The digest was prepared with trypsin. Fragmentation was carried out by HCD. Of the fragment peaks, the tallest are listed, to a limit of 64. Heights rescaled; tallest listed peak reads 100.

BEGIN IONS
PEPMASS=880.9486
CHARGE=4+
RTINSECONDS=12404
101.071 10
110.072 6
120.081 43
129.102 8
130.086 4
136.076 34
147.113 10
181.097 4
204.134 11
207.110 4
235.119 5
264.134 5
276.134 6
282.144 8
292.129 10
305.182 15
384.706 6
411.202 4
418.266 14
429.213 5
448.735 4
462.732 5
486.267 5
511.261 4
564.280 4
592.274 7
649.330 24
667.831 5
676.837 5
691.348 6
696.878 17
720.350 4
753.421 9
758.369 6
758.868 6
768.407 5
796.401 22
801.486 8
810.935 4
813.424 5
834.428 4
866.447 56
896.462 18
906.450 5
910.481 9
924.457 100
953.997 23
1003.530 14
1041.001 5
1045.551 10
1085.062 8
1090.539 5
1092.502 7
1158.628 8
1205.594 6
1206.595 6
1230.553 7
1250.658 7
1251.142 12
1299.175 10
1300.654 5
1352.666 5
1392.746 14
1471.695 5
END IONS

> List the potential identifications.
ERSIYFQPPSFYVSAQDLPHIEN[+0.9840]GGVAVLTGK
Reliability: firm
Runners-up: n/a

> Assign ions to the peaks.
101.07 (imm(Q)), 110.07 (imm(H)), 120.08 (imm(F)), 129.10 (y1-H2O), 130.09 (y1-NH3), 136.08 (imm(Y)), 147.11 (y1), 204.13 (y2), 235.12 (internal PH), 264.13 (internal PPS-H2O), 276.13 (internal FQ), 282.14 (internal PPS), 305.18 (y3), 418.27 (y4), 429.21 (internal PPSF), 462.73 (b7^2+), 486.27 (b4), 511.26 (b8^2+), 592.27 (internal PPSFY), 649.33 (b5), 667.83 (b11-H2O^2+), 676.84 (b11^2+), 691.35 (internal PPSFYV), 696.88 (y14^2+), 753.42 (y15^2+), 758.37 (b12^2+), 758.87 (b12^2+ iso1), 768.41 (a6), 796.40 (b6), 801.49 (y9), 810.94 (y16^2+), 866.45 (y25^3+), 896.46 (a7), 906.45 (b7-H2O), 910.48 (y18^2+), 924.46 (b7), 954.00 (y19^2+), 1003.53 (y20^2+), 1045.55 (y11), 1085.06 (y21^2+), 1158.63 (y12), 1205.59 (b10), 1206.60 (b10 iso1), 1299.18 (y25^2+), 1352.67 (b11), 1392.75 (y14)

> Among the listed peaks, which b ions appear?
b4, b5, b6, b7, b8, b10, b11 and b12.